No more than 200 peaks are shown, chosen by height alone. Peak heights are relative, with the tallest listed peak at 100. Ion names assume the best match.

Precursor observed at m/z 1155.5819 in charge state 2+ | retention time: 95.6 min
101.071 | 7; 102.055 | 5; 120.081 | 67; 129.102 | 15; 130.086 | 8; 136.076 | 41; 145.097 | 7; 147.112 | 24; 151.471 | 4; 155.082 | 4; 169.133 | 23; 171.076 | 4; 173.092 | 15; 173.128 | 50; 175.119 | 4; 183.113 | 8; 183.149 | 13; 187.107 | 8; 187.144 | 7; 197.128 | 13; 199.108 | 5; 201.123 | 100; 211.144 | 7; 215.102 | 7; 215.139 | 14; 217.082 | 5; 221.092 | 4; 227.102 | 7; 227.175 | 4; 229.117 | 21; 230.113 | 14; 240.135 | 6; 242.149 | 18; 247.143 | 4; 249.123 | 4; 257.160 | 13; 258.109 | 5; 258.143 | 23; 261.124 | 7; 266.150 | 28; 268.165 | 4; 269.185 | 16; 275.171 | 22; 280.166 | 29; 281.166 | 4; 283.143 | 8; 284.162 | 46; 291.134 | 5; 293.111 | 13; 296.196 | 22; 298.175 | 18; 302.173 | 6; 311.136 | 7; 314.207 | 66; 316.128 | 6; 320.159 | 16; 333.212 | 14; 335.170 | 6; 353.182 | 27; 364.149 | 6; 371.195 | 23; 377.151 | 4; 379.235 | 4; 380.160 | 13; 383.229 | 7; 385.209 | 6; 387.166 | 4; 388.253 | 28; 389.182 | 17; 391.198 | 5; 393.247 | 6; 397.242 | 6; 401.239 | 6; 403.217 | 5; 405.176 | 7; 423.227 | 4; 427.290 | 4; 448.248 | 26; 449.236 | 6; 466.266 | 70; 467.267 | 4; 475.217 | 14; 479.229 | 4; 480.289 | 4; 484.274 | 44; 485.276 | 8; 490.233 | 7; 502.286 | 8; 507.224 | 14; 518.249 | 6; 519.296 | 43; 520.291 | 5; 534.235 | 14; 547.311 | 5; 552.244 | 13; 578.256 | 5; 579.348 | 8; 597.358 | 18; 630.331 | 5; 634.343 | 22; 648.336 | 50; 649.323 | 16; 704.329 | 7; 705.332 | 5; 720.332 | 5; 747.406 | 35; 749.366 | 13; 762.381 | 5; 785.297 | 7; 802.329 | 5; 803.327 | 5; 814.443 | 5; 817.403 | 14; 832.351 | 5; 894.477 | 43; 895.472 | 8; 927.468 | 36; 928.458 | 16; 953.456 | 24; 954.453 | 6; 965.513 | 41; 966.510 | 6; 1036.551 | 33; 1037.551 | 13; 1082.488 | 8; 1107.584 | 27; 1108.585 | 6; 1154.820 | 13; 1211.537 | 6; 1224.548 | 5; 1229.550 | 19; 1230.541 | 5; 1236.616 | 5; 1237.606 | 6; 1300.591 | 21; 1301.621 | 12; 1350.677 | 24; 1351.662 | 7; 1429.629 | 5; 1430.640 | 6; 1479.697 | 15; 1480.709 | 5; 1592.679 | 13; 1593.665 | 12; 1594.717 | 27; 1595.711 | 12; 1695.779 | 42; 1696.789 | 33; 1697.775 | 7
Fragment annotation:
y(1): 147.112
y(2): 275.171
y(3): 388.253
y(4): 519.296
y(5): 648.336
y(6): 747.406
y(7): 894.477
y(8): 965.513
y(9): 1036.551
y(10): 1107.584
y(11): 1236.616
y(12): 1350.677
y(13): 1479.697
y(14): 1594.717
y(15): 1695.779
b(2): 201.123
b(3): 314.207
b(4): 401.239
b(5): 502.286
y(1)-H2O: 129.102
y(1)-NH3: 130.086
y(2)-H2O: 257.160
y(2)-NH3: 258.143
y(5)-H2O: 630.331
b(2)-H2O: 183.113
b(3)-H2O: 296.196
b(4)-H2O: 383.229
b(5)-H2O: 484.274
b(6)-H2O: 597.358
a(2): 173.128
internal-TI-CO: 187.144
internal-TI-H2O: 197.128
internal-TI: 215.139
internal-TD: 217.082
internal-LI: 227.175
internal-VE: 229.117
internal-LQ: 242.149
internal-FV: 247.143
internal-IST-H2O: 284.162
internal-IST: 302.173
internal-STIT: 403.217
internal-FVEM: 507.224
imm. Q: 101.071
imm. E: 102.055
imm. F: 120.081
b(5)-H2O isotope: 485.276
y(8) isotope: 966.510
y(9) isotope: 1037.551
y(10) isotope: 1108.585
y(13) isotope: 1480.709
y(14) isotope: 1595.711
y(15) isotope: 1696.789
Best hit: SLISTITDENEAAAFVEMLQK (almost certain)
Mods: none; Chemical formula: C100H164N24O36S; Calculated mass: 2309.1461 Da; Share of listed intensity explained: 53%; Bond coverage: 19 of 20; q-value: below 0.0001; From protein: RNA-binding protein 4F (Rnp4F, Q9W4D2); Position in protein: 278-298; Organism: Drosophila melanogaster; Neutral mass: 2309.149 Da; Order not shown by the fragments: S1-L2

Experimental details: The sample was prepared from Drosophila melanogaster. Enzyme: trypsin. These are HCD spectra acquired on Q Exactive.